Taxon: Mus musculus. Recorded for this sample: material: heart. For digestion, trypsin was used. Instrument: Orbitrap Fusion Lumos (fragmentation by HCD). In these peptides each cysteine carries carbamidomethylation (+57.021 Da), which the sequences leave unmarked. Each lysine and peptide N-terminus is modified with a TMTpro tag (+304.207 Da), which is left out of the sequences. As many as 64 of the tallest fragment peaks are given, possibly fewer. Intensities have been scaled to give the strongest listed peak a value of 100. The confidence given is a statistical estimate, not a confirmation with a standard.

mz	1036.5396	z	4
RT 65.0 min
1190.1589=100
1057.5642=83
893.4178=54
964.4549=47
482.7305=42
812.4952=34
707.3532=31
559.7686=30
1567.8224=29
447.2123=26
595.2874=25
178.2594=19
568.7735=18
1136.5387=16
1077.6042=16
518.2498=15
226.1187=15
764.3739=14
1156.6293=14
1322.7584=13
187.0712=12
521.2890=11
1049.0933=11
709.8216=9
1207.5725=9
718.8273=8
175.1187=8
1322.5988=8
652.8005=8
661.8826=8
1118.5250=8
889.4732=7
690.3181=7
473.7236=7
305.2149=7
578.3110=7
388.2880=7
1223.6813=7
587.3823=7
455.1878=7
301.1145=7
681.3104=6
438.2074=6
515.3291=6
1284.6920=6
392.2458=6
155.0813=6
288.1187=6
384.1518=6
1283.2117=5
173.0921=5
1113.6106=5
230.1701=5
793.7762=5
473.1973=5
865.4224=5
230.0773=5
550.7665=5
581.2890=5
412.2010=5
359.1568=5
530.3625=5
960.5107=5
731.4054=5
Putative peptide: SEGEGEAATADGGAASVPGAGPKPWQVPASASEVQIR
Certainty: 99%
Lower-ranked matches: none
Modifications: only the fixed ones
Calculated mass: 4142.1166 Da
Bonds covered: 23 of 36
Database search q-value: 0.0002
Protein's organism: Mus musculus
Order taken from the database: A8-T9, G12-A15, S16-V17, P18-A20, P22-K23, P24-W25, S30-A31, S32-E33, V34-I36
Annotation:
mz,ion
175.1187,y1
515.3291,y4
731.4054,y6
889.4732,y8
960.5107,y9
1057.5642,y10
1156.6293,y11
1284.6920,y12
1567.8224,y14
1049.0933,y16^2
1077.6042,y17^2
1190.1589,y20^2
793.7762,y20^3
1283.2117,y22^2
392.2458,b1
521.2890,b2
578.3110,b3
707.3532,b4
764.3739,b5
893.4178,b6
964.4549,b7
1136.5387,b9
1207.5725,b10
1322.5988,b11
1118.5250,b9-H2O
865.4224,a6
155.0813,internal PG
173.0921,internal AT
187.0712,internal EG
226.1187,internal PGA
230.0773,internal DGG
288.1187,internal TAD
301.1145,internal ADGG
359.1568,internal ATAD
412.2010,internal PWQ
530.3625,internal PK
587.3823,internal GPK
812.4952,internal PGAGPK
305.2149,intact tag